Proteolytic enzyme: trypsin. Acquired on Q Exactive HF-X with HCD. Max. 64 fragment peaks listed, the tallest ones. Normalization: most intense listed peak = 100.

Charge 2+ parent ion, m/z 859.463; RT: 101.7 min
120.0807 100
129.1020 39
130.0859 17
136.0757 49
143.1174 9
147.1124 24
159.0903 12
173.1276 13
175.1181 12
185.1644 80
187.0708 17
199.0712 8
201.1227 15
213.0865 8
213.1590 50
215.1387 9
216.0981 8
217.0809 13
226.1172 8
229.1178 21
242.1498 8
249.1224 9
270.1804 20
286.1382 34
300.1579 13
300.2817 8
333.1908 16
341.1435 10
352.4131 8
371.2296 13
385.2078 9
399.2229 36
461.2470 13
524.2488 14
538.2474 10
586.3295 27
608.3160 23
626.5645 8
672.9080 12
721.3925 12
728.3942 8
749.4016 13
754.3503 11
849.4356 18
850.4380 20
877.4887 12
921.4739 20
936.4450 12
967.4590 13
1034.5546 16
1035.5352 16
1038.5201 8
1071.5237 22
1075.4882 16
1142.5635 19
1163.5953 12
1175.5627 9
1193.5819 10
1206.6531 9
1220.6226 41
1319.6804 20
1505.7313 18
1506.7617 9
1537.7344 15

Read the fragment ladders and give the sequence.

Charge 2+ and m/z 859.463 put the neutral mass of the precursor at 1716.911 Da.

y ladder (C-terminus first), start = water + proton (19.018):
y1 147.1124: +128.0946 = K
y2 333.1908: +186.0784 = W
y3 461.2470: +128.0562 = Q
y4 608.3160: +147.0690 = F
y5 721.3925: +113.0765 = L/I
y6 850.4380: +129.0455 = E
y7 921.4739: +71.0359 = A
y8 1034.5546: +113.0807 = L/I
y9 1163.5953: +129.0407 = E
y10 1220.6226: +57.0273 = G
y11 1319.6804: +99.0578 = V
y13 1505.7313: +186.0509 = a gap, perhaps A + D, or E + G
Subtracting the last y ion from MH+: 212.19 = unidentified residues

For the b series, read from the N-terminus and start from a proton (1.007):
b2 213.1590: +212.1517 = a gap, perhaps L/I + V
b3 270.1804: +57.0214 = G
b4 399.2229: +129.0425 = E

These steps get as far as <212.1517>GEVGELAELFQWK, leaving the gaps open. Leu and Ile weigh the same, so both are written L.

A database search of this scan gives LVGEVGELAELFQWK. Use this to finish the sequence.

Gap 212.1517 -> LV (212.152)
The whole peptide comes to 1716.909 Da, against 1716.911 measured.

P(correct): 99%
Peaks accounted for: 147.1124: y1 | 333.1908: y2 | 461.2470: y3 | 608.3160: y4 | 721.3925: y5 | 850.4380: y6 | 921.4739: y7 | 1034.5546: y8 | 1163.5953: y9 | 1220.6226: y10 | 1319.6804: y11 | 1505.7313: y13 | 213.1590: b2 | 270.1804: b3 | 399.2229: b4 | 129.1020: y1-18 | 130.0859: y1-17 | 185.1644: a2 | 187.0708: GE internal | 201.1227: EV-28 internal | 229.1178: EV internal | 286.1382: VGE internal | 385.2078: VGEV internal | 120.0807: immonium F | 159.0903: immonium W